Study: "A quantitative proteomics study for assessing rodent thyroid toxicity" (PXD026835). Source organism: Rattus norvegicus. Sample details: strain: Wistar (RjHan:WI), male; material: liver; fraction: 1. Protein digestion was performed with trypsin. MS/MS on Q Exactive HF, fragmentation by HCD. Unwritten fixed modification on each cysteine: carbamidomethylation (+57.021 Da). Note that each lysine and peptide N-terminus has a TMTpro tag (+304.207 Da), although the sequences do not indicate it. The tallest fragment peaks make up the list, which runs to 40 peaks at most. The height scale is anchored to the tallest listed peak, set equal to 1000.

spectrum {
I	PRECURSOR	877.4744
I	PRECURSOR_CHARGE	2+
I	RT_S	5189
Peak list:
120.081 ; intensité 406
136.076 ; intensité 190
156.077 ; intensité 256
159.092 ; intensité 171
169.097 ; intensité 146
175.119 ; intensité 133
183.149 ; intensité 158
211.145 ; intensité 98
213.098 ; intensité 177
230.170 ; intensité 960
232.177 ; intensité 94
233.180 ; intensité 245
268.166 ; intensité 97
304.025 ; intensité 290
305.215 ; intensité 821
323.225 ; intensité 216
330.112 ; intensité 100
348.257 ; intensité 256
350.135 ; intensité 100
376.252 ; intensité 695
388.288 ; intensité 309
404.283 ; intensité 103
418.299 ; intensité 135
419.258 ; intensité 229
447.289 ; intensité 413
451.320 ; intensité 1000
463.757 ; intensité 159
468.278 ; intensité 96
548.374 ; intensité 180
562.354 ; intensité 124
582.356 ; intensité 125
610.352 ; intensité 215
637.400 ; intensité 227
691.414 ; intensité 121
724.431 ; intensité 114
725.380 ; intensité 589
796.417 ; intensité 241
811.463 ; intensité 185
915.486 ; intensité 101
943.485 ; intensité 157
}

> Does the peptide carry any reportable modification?
No, none.

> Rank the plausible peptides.
1. AAYDAFSSWK 99%

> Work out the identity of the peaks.
120.081	F immonium
136.076	Y immonium
159.092	W immonium
305.215	cleaved tag
348.257	a1
350.135	AYD internal
376.252	b1
447.289	b2
451.320	y1
582.356	a3
610.352	b3
637.400	y2
724.431	y3
725.380	b4
796.417	b5
811.463	y4
915.486	a6
943.485	b6

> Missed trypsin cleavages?
Missed sites: 0.

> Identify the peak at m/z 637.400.
Peak m/z 637.400 -> y2: the last 2 residues (WK), charge 1+.

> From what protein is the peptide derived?
Succinate-semialdehyde dehydrogenase, mitochondrial (Aldh5a1, P51650), residues 92 to 101.

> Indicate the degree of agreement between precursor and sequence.
Expected m/z 877.4739; deviation +0.6 ppm.